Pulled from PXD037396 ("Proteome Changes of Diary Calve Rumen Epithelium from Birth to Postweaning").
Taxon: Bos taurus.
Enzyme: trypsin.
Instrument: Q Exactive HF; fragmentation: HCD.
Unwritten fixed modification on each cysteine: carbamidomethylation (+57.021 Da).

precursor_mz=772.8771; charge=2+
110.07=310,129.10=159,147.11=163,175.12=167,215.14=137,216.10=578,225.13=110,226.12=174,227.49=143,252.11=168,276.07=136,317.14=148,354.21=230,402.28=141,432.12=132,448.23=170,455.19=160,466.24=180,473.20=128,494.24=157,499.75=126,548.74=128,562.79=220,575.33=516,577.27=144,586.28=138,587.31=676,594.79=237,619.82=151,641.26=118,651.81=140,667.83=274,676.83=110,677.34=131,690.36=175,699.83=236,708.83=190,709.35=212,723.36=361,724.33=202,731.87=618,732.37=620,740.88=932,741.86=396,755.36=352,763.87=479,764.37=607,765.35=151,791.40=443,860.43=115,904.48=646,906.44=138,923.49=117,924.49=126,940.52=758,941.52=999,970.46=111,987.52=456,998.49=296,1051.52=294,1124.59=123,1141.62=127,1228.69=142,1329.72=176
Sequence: ELNHM[Oxidation]LTDTGNRK [0.99]
PTMs: oxidation on M5; Theoretical neutral mass: 1543.7413 Da; Precursor mass error: -1.1 ppm; Matched intensity: 41%; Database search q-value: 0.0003; Taxon: Bos taurus; Neutral mass: 1543.740 Da; Stretches of unproven order: E1-L2, T9-R12
Assigned peaks: 110.07 H immonium, 129.10 y1-H2O, 147.11 y1, 215.14 a2, 225.13 b2-H2O, 466.24 a4, 494.24 b4, 562.79 y10-CH4SO^2+, 575.33 y5, 577.27 b5-CH4SO, 586.28 y10-NH3^2+, 594.79 y10^2+, 619.82 y11-CH4SO^2+, 641.26 b5, 651.81 y11^2+, 690.36 y6, 699.83 b12^2+, 740.88 p-CH4SO^2+, 763.87 p-H2O^2+, 764.37 p-NH3^2+, 791.40 y7, 904.48 y8, 987.52 y9-CH4SO, 1051.52 y9